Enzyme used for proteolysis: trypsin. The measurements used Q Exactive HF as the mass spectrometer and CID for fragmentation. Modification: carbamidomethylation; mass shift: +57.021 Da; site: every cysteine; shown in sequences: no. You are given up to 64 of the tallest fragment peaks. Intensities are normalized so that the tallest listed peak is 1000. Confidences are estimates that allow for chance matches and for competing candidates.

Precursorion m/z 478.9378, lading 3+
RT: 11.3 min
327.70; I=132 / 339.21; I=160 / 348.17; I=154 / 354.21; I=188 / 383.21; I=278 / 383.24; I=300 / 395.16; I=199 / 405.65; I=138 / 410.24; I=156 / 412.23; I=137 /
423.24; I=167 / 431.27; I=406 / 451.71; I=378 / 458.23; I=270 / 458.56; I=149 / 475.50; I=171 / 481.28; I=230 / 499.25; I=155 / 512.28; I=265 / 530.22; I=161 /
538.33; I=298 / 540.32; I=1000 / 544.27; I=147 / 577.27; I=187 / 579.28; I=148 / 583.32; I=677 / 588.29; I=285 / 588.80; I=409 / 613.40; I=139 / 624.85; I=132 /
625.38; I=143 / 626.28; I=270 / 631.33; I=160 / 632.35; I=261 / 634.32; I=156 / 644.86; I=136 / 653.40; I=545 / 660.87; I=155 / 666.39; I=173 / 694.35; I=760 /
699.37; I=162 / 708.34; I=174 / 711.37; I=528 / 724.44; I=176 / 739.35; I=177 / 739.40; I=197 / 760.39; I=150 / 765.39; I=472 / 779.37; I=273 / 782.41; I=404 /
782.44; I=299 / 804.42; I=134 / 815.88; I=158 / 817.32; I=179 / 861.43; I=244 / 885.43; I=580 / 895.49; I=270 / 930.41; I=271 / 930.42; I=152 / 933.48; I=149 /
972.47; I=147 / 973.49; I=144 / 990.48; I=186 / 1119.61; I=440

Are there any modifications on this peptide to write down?
None.

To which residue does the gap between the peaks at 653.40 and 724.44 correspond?
Delta = 71.04; match: alanine (A) (residue mass 71.04).

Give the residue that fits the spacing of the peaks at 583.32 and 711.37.
The residue matching the gap of 128.05 is glutamine (Q), residue mass 128.06.

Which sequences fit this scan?
SVKPQLAQAEVHK, almost certain, 99%

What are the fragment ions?
383.24 [y3], 512.28 [y4], 583.32 [y5], 711.37 [y6], 782.41 [y7], 895.49 [y8], 624.85 [y11++], 540.32 [b5], 653.40 [b6], 724.44 [b7], 644.86 [b12++], 694.35 [y6-NH3], 765.39 [y7-NH3], 354.21 [b7-NH3++], 410.24 [int. PQLA]

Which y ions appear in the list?
y3, y4, y5, y6, y7, y8 and y11.

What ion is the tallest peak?
The m/z 540.32 peak is b5, meaning the first 5 residues (SVKPQ), charge 1+.

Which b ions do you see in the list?
b5, b6, b7 and b12.